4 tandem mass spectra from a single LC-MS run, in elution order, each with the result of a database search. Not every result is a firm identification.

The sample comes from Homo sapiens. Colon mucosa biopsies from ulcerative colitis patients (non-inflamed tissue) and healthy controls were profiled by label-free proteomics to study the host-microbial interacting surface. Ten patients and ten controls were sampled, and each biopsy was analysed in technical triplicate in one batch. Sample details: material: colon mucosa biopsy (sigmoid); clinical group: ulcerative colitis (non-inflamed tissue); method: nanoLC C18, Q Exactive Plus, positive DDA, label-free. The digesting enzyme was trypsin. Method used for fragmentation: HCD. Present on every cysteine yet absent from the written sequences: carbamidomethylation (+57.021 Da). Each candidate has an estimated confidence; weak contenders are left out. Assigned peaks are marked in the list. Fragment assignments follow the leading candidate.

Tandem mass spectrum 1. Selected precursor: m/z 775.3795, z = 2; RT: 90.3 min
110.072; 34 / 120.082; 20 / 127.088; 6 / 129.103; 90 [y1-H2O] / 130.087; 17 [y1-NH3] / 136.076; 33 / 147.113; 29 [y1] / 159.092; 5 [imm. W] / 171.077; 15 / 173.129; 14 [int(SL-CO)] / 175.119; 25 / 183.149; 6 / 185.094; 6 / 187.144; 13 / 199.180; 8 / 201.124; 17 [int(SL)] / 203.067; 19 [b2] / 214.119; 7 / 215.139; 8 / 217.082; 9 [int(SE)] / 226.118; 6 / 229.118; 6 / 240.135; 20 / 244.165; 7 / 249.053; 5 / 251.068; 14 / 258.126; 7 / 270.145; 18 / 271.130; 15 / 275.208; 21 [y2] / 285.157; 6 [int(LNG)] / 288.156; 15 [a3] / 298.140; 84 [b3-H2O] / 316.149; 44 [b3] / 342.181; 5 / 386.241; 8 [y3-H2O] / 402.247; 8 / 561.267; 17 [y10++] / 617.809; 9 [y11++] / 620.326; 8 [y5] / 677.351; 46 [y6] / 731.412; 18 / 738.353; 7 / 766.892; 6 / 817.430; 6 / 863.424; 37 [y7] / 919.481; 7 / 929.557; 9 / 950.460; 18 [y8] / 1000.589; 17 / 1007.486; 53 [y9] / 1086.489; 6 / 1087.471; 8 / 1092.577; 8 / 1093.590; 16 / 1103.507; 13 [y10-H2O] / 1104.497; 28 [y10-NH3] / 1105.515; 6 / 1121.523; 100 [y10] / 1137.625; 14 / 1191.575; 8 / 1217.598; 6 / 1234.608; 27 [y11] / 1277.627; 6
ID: N[+0.9840]SLLNGSWGSEEKK (prob. 99%)
PTMs: deamidation on N1

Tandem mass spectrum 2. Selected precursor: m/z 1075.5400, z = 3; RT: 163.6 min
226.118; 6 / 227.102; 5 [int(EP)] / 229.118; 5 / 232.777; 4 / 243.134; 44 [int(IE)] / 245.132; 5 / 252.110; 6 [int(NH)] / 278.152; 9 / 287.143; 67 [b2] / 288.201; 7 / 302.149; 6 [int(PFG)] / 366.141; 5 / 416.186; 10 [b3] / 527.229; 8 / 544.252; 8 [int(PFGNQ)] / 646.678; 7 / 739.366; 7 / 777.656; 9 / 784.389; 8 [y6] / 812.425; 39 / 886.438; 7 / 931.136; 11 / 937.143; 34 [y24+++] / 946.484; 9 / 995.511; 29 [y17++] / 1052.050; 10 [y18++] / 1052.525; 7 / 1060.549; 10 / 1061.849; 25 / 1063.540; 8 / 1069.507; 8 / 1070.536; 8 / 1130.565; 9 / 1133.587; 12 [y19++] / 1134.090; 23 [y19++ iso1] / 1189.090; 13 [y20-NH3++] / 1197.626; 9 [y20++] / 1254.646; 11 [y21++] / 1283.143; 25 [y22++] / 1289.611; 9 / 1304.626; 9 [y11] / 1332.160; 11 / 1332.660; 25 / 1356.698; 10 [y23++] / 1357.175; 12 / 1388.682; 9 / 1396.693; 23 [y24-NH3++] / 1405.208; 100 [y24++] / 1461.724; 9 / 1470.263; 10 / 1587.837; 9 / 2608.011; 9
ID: [+42.0106]-MIEPFGNQYIVARPVYSTNAFEENHKK (prob. 90%)
PTMs: acetylation on the N-terminus

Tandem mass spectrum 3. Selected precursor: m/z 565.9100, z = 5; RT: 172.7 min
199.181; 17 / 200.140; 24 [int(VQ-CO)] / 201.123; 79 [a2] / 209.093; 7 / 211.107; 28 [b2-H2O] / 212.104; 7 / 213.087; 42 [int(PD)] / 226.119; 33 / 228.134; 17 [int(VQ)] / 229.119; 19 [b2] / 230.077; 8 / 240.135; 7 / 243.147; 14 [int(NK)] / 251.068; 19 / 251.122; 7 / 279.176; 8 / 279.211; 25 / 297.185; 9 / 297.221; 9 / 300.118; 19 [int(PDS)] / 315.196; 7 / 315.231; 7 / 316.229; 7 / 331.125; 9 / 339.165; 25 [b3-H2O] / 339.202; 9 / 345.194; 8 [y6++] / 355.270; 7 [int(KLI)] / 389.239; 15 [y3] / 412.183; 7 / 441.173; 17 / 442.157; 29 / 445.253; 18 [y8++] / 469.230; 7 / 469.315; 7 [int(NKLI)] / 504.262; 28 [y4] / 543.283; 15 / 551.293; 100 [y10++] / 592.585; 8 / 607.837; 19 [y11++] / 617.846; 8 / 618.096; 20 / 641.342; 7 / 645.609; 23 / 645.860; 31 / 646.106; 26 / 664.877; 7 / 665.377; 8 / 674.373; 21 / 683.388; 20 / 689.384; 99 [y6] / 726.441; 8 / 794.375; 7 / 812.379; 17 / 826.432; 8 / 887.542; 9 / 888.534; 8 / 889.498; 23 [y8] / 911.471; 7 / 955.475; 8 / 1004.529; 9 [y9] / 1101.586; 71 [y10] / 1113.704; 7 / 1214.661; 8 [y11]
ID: EVQTN[+0.9840]DLKEVVNKLIPDSIGKDIEK (prob. 40%); alternatively EVQTNDLKEVVN[+0.9840]KLIPDSIGKDIEK (prob. 35%); alternatively EVQTNDLKEVVNKLIPDSIGKDIEK selected as M+1 (prob. 5%); alternatively something unlisted (prob. 20%)

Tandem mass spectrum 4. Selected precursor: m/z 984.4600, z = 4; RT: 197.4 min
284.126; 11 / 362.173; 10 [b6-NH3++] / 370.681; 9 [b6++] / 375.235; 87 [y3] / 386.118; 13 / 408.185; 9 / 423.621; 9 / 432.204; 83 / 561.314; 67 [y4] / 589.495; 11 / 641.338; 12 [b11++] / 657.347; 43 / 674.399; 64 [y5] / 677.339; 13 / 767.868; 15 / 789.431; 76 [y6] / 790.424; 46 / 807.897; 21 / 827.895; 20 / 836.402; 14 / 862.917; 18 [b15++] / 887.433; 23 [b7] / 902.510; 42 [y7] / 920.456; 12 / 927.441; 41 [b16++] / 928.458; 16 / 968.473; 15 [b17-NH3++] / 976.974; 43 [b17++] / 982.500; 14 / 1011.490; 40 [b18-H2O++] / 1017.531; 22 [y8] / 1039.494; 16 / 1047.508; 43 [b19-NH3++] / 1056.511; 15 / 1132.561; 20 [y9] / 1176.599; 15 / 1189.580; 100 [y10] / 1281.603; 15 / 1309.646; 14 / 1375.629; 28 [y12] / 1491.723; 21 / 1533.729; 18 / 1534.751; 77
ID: NLHTHHFPSPLSNNQEVSAFGEDGEGDDLDLWTVR selected as M+1 (prob. 90%)
PTMs: none